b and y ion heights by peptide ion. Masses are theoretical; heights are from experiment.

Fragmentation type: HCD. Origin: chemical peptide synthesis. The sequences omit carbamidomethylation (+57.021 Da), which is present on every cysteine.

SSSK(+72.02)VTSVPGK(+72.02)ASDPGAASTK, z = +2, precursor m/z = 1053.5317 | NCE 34
147.113 39 y1
335.193 22 y3
406.230 43 y4
462.219 95 b4
534.288 23 y6
561.288 85 b5
631.341 999 y7
662.336 19 b6
746.368 31 y8
833.400 73 y9
848.436 30 b8
904.437 87 y10
1161.575 61 y12
1258.627 805 y13
1357.696 54 y14
1444.728 44 y15
1545.776 71 y16

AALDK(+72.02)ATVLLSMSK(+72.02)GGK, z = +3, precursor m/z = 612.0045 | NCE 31
143.081 309 b2
147.113 59 y1
204.134 70 y2
256.166 46 b3
261.156 258 y3
274.656 51 y5++
321.676 43 b6++
340.176 21 y6++
372.200 85 b7++
383.692 44 y7++
461.272 280 y4
548.304 605 y5
571.309 149 b5
578.335 37 b11++
642.346 111 b6
679.344 279 y6
743.393 28 b7
766.376 999 y7
787.429 14 b14++
842.462 318 b8
844.450 41 b16++
879.460 440 y8
955.546 51 b9
992.544 144 y9
1091.613 49 y10

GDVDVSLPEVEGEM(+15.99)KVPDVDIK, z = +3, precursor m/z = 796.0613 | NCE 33
147.113 600 y1
173.056 269 b2
260.197 628 y2
272.124 363 b3
375.224 156 y3
387.151 554 b4
474.292 236 y4
486.219 194 b5
573.251 85 b6
686.372 895 y6
737.877 150 y13++
785.440 104 y7
850.906 999 b16++
850.924 999 y15++
913.535 112 y8
950.982 292 y17++
1246.635 149 y11
1375.677 156 y12
1700.805 160 b16
1700.841 160 y15

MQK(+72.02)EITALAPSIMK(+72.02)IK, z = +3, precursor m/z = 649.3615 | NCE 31
147.113 999 y1
260.106 25 b2
260.197 112 y2
402.202 278 b6++
460.222 172 b3
460.313 355 y3
494.263 49 b8++
578.308 70 b10++
589.265 160 b4
591.353 81 y4
621.824 69 b11++
702.349 134 b5
704.438 4 y5
803.397 108 b6
874.434 748 b7
900.486 47 b15++
987.518 16 b8
1058.555 92 b9

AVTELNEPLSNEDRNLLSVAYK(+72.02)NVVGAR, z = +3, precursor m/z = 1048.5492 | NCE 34
171.113 270 b2
175.119 366 y1
272.160 191 b3
303.178 146 y3
401.203 177 b4
402.246 129 y4
501.314 64 y5
514.287 60 b5
628.330 33 b6
757.373 95 b7
815.473 139 y7
866.497 240 y15++
924.010 46 y16++
978.537 355 y8
1045.553 73 y18++
1049.574 427 y9
1089.069 159 y19++
1145.611 67 y20++
1148.642 123 y10
1194.137 999 y21++
1235.674 359 y11
1258.659 212 y22++
1297.627 68 b12
1315.680 440 y23++
1322.167 91 b23++
1348.758 133 y12
1372.222 216 y24++
1487.267 115 y26++

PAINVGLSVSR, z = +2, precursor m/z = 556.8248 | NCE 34
169.097 999 b2
175.119 392 y1
262.151 47 y2
282.181 254 b3
361.219 41 y3
396.224 286 b4
448.251 160 y4
495.293 95 b5
552.314 37 b6
561.336 70 y5
618.357 992 y6
717.425 369 y7
831.468 994 y8
944.552 579 y9
1015.589 455 y10

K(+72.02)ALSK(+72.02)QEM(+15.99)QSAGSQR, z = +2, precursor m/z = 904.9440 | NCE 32
175.119 999 y1
272.160 688 b2
303.178 154 y2
385.245 326 b3
390.210 190 y3
465.251 71 b7++
605.300 785 y6
733.359 468 y7
769.367 207 y13++
800.451 159 b6
929.494 126 b7
1009.437 550 y9
1137.495 489 y10
1291.620 381 b10
1337.611 238 y11
1424.643 533 y12

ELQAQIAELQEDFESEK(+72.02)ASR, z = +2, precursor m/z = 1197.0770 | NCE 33
175.119 257 y1
243.134 96 b2
262.151 223 y2
333.188 211 y3
371.193 510 b3
442.230 435 b4
533.304 292 y4
570.288 339 b5
662.347 75 y5
683.372 184 b6
749.379 326 y6
754.409 101 b7
878.421 180 y7
883.452 66 b8
1025.490 665 y8
1140.517 389 y9
1269.559 493 y10
1397.618 719 y11
1510.702 586 y12
1639.745 471 y13
1710.782 999 y14
1823.866 261 y15
1951.924 73 y16

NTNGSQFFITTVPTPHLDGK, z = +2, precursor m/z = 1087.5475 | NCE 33
204.134 161 y2
216.098 338 b2
319.161 90 y3
387.162 97 b4
432.245 174 y4
569.304 71 y5
666.357 999 y6
767.405 74 y7
864.457 933 y8
963.526 160 y9
1064.573 80 y10
1165.621 313 y11
1278.705 142 y12
1425.774 119 y13